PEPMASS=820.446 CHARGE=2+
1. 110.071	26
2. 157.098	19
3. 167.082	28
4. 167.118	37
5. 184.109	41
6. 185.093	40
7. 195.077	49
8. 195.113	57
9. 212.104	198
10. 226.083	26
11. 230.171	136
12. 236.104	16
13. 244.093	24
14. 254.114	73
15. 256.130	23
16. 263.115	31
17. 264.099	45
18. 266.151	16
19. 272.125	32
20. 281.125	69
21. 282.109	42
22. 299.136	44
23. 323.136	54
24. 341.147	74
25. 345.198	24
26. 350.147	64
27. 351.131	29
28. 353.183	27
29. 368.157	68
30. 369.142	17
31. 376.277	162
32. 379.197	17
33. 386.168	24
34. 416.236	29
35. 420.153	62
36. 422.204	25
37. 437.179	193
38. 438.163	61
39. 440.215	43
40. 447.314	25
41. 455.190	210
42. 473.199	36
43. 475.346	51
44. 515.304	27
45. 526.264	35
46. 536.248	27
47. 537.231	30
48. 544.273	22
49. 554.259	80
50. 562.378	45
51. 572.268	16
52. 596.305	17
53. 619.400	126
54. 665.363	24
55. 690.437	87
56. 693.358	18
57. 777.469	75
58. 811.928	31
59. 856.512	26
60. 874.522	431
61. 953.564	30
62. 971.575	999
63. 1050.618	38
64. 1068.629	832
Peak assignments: 376.277 (y1), 475.346 (y2), 562.378 (y3), 619.400 (y4), 690.437 (y5), 777.469 (y6), 874.522 (y7), 971.575 (y8), 1068.629 (y9), 212.104 (b2), 299.136 (b3), 386.168 (b4), 473.199 (b5), 572.268 (b6), 856.512 (y7-H2O), 953.564 (y8-H2O), 1050.618 (y9-H2O), 195.077 (b2-NH3), 281.125 (b3-H2O), 282.109 (b3-NH3), 368.157 (b4-H2O), 369.142 (b4-NH3), 455.190 (b5-H2O), 554.259 (b6-H2O), 184.109 (a2), 544.273 (a6), 811.928 (prec-NH3^2), 157.098 (internal PS-CO), 167.082 (internal PS-H2O), 167.118 (internal PP-CO), 185.093 (internal PS), 195.113 (internal PP), 254.114 (internal PSS-H2O), 256.130 (internal PSA), 272.125 (internal PSS), 353.183 (internal PPSA), 379.197 (internal PPPS), 230.171 (tag ion)
Call: NPSSSVPPPSAGSVK(tmt) (prob. 0.99)
Mods: a TMT 6/10/11-plex tag on K15; Intensity explained: 81%; Bond coverage: 13 of 14; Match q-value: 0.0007; Organism: Homo sapiens; Order taken from the database: N1-P2

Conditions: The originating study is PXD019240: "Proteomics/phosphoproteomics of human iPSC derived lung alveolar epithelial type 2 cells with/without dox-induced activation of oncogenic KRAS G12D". The sample was taken from Homo sapiens. The sample: strain: iPSC line with NKX2-1 GFP and SFTPC tdTomato reporters; material: iPSC-derived alveolar epithelial type 2 cells; genotype: doxycycline-inducible KRAS G12D in AAVS1; extract: whole proteome; tmt mix: doxycycline vs vehicle. Peptides were produced with trypsin as the protease. The peptides were measured on Q Exactive HF-X. Charge deconvolution was applied to those fragments whose charge was readable.